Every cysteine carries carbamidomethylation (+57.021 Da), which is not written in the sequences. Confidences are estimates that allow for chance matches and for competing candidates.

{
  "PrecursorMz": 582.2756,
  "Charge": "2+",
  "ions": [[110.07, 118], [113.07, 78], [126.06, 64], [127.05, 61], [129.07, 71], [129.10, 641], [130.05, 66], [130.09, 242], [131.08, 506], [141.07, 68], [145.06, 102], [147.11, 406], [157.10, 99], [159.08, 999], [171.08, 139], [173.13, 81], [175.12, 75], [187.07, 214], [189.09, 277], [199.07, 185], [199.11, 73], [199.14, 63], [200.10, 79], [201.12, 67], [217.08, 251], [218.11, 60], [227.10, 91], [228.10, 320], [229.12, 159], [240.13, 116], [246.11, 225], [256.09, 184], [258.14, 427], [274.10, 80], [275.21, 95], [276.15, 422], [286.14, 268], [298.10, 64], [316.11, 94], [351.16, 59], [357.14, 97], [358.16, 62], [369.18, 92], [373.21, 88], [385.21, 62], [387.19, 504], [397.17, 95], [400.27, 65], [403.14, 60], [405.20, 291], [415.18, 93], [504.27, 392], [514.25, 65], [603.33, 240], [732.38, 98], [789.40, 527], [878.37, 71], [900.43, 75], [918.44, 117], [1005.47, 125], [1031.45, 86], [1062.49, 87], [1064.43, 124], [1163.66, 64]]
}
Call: TGSEGEVVEEK [confident]
Chemical formula: C47H78N12O22; Theoretical neutral mass: 1162.5354 Da; Mass error: +1.1 ppm; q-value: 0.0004; Protein: Plasminogen activator inhibitor 1 RNA-binding protein (LOC118266810, A0A2H1WD76); Taxon: Spodoptera frugiperda; Observed mass: 1162.537 Da; Residues the ladder does not order: none
Peak annotations:
ion	m/z
internal GS-H2O	127.05
y1-H2O	129.10
y1-NH3	130.09
a2	131.08
b2-H2O	141.07
internal GS	145.06
y1	147.11
b2	159.08
internal EG	187.07
internal SE-CO	189.09
internal SE-H2O	199.07
internal VV	199.14
internal EV-CO	201.12
internal SE	217.08
a3	218.11
b3-H2O	228.10
internal EV	229.12
b3	246.11
internal GSE-H2O	256.09
y2-H2O	258.14
internal GSE	274.10
y2	276.15
internal GEV	286.14
internal EGE-H2O	298.10
internal EGE	316.11
b4-H2O	357.14
internal VEE	358.16
internal GEVV	385.21
y3-H2O	387.19
internal SEGE	403.14
y3	405.20
internal EGEV	415.18
y4	504.27
y5	603.33
y6	732.38
y7	789.40
y8-H2O	900.43
y8	918.44
y9	1005.47
y10	1062.49

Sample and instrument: Species listed for the study: Spodoptera frugiperda and Trichoplusia ni. Conditions of this sample: strain: Sf21; material: cells; extract: tryptic peptides, high pH reversed-phase prefractionated; method: MaxQuant Andromeda peak list, HCD FTMS. The protease here was trypsin. These are deconvoluted peaks, so an ion of higher charge, the precursor included, can appear at its 1+ m/z.